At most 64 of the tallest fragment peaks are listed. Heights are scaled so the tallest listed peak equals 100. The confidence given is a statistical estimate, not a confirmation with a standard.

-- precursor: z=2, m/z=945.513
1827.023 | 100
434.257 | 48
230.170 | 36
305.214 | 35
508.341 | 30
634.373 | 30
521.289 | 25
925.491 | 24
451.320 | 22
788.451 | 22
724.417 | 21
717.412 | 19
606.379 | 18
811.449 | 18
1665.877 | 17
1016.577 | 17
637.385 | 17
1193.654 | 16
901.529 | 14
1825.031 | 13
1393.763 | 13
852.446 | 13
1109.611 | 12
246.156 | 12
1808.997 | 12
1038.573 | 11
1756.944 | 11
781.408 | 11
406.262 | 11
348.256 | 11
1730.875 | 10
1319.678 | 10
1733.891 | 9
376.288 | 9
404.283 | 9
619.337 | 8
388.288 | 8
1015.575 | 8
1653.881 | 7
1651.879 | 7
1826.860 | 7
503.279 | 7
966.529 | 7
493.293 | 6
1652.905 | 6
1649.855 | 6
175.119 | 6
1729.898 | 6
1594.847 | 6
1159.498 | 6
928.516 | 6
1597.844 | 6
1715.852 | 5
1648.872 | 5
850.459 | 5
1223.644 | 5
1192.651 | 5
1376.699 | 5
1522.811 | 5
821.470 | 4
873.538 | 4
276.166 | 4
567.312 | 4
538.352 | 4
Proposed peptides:
* [TMTpro]-ESLM[Oxidation]ALNSSEGK[TMTpro] - very strong
Elemental formula: C67[13C]14H138N16[15N]4O28S
Monoisotopic mass: 1889.0061 Da
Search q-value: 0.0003
Protein's organism: Mus musculus
Measured neutral mass: 1889.011 Da
Order not shown by the fragments: none
Peaks accounted for: intact tag (305.214), a1 (406.262), b1 (434.257), y1 (451.320), a2 (493.293), b2-H2O (503.279), y2 (508.341), b2 (521.289), a3 (606.379), b3 (634.373), y3 (637.385), b4-CH4SO (717.412), y4 (724.417), b4 (781.408), b5-CH4SO (788.451), y5 (811.449), b5 (852.446), b6-CH4SO (901.529), y6 (925.491), b7-CH4SO (1015.575), y7 (1038.573), y8 (1109.611), y9-CH4SO (1192.651)

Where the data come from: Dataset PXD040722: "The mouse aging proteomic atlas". The biological source of the sample is Mus musculus. Tissue pulverised in liquid nitrogen; whole-tissue lysate in Laemmli buffer or low-soluble fraction after SDS/water washes; S-Trap trypsin digestion, TMT16plex labelling, high-pH RP fractionation; nano-LC C18 on Orbitrap Fusion Lumos, positive DDA. Sample details: strain: C57BL/6J; genotype: wild type; mixed in run: ages 6, 15, 24 and 30 months. The protein sample was treated with trypsin for digestion. For these measurements the instrument was Orbitrap Fusion Lumos.